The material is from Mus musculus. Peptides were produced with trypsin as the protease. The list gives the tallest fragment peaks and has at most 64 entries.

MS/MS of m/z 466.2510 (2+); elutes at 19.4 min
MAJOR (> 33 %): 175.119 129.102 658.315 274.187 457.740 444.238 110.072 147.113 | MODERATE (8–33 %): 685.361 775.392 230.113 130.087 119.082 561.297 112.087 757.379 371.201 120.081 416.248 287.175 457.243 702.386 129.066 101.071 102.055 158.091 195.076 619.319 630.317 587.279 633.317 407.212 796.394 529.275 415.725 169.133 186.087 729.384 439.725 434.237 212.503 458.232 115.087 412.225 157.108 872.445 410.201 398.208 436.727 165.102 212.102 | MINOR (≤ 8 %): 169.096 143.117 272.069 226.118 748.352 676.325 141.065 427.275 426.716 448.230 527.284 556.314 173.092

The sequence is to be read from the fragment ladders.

Charge 2+ and m/z 466.2510 put the neutral mass of the precursor at 930.487 Da.

The y series goes from the C-terminus, and its starting value is water plus a proton (19.018):
y1 175.119: +156.101 = R
y2 274.187: +99.068 = V
y 561.297: +287.110 = maybe T + W; order not shown
y 676.325: +115.028 = D
y 775.392: +99.067 = V
MH+ - last y ion: 156.10 = R

b series, read from the N-terminus, starting from a proton (1.007):
b 371.201: +370.194 = residues not identified by this step
b 458.232: +87.031 = S
b 529.275: +71.043 = A
b 658.315: +129.040 = E
b 757.379: +99.064 = V
The gap from the last b ion to the whole peptide (MH+, less water) is 156.11, which corresponds to R

Match = RVDSAEVR, mass (calc.) = 930.488 Da.

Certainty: very high, 99%
Peaks accounted for: y1 175.119 | b6 658.315 | y2 274.187 | p-NH3++ 457.740 | y7 775.392 | y5 561.297 | immonium R-NH3 112.087 | b7 757.379 | b3 371.201 | p-H2O++ 457.243 | immonium E 102.055 | y1-NH3 158.091 | a6 630.317 | b5 529.275 | a7 729.384 | b4 458.232 | y1-H2O 157.108 | y6 676.325